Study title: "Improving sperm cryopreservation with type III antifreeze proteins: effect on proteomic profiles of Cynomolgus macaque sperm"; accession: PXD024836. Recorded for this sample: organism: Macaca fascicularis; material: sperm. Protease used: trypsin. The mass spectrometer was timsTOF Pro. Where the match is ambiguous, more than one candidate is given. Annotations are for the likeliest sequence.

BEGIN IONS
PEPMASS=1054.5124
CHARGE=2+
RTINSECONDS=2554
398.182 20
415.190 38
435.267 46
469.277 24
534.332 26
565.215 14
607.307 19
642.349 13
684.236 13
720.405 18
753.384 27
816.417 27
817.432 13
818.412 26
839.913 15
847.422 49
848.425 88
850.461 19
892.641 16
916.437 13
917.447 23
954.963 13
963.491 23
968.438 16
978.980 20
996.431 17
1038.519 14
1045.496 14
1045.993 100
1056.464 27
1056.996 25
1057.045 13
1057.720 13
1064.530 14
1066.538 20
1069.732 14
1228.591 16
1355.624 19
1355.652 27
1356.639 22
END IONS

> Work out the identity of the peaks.
1045.993: precursor-NH3^2, 847.422: y14^2, 435.267: y3, 415.190: b4, 1355.652: y11, 753.384: b7, 534.332: y4, 963.491: y8, 720.405: y6, 1064.530: y9, 1045.496: precursor-H2O^2, 954.963: y16^2, 916.437: b8

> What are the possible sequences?
AQSQPQLYQTDQGEVFLR (0.99)

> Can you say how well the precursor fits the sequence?
Calc. m/z 1054.5240, error -11.0 ppm.

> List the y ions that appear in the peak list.
y3, y4, y6, y8, y9, y11, y14 and y16.

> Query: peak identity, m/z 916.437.
m/z 916.437 is labelled b8, which refers to the first 8 residues (AQSQPQLY), charge 1+.